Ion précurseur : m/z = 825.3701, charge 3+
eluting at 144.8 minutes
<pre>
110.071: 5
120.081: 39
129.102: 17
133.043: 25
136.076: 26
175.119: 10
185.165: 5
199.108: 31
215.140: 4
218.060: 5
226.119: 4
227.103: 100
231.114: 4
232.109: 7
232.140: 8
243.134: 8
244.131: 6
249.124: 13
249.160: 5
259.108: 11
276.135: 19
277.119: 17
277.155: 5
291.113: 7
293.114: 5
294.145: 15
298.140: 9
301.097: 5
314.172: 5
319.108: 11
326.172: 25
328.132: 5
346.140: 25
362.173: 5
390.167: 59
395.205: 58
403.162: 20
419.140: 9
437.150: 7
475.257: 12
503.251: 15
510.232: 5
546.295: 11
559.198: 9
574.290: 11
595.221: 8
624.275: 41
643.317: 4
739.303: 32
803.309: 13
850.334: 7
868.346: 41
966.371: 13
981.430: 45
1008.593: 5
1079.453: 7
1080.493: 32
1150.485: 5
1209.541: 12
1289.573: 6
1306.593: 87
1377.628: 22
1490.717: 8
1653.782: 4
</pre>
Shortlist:
* [Formyl]-TFC[Carbamidomethyl]GTPEYLAPEVLEDNDYGR (65%)
* T[Formyl]FC[Carbamidomethyl]GTPEYLAPEVLEDNDYGR (20%)
Precursor neutral mass: 2473.088 Da
Fragment assignments, taking the likeliest candidate:
<pre>
110.071: 5 "?"
120.081: 39 "imm. F"
129.102: 17 "?"
133.043: 25 "imm. C(cam)"
136.076: 26 "imm. Y"
175.119: 10 "y1"
185.165: 5 "?"
199.108: 31 "TP internal"
215.140: 4 "LE-28 internal"
218.060: 5 "C[Carbamidomethyl]G internal"
226.119: 4 "?"
227.103: 100 "PE internal"
231.114: 4 "?"
232.109: 7 "?"
232.140: 8 "y2"
243.134: 8 "LE internal"
244.131: 6 "?"
249.124: 13 "a2"
249.160: 5 "YL-28 internal"
259.108: 11 "b2-18"
276.135: 19 "?"
277.119: 17 "b2"
277.155: 5 "YL internal"
291.113: 7 "?"
293.114: 5 "EY internal"
294.145: 15 "?"
298.140: 9 "APE internal"
301.097: 5 "C[Carbamidomethyl]GT-18 internal"
314.172: 5 "?"
319.108: 11 "C[Carbamidomethyl]GT internal"
326.172: 25 "PEV internal"
328.132: 5 "?"
346.140: 25 "?"
362.173: 5 "?"
390.167: 59 "PEY internal"
395.205: 58 "y3"
403.162: 20 "?"
419.140: 9 "b3-18"
437.150: 7 "b3"
475.257: 12 "?"
503.251: 15 "PEYL internal"
510.232: 5 "y4"
546.295: 11 "?"
559.198: 9 "?"
574.290: 11 "PEYLA internal"
595.221: 8 "b5"
624.275: 41 "y5"
643.317: 4 "?"
739.303: 32 "y6"
803.309: 13 "b7-18"
850.334: 7 "y7-18"
868.346: 41 "y7"
966.371: 13 "b8-18"
981.430: 45 "y8"
1008.593: 5 "?"
1079.453: 7 "b9-18"
1080.493: 32 "y9"
1150.485: 5 "b10-18"
1209.541: 12 "y10"
1289.573: 6 "y11-17"
1306.593: 87 "y11"
1377.628: 22 "y12"
1490.717: 8 "y13"
1653.782: 4 "y14"
</pre>

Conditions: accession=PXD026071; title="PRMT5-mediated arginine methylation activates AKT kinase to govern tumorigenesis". The biological source of the sample is Homo sapiens. Sample conditions: strain: HEK293T; material: cells; genotype: HA-AKT1 overexpression; time: 48 h post transfection; extract: HA immunoprecipitation, AKT1 gel band. Peptides were produced with trypsin as the protease. Instrument = Orbitrap Fusion Lumos; fragmentation = HCD.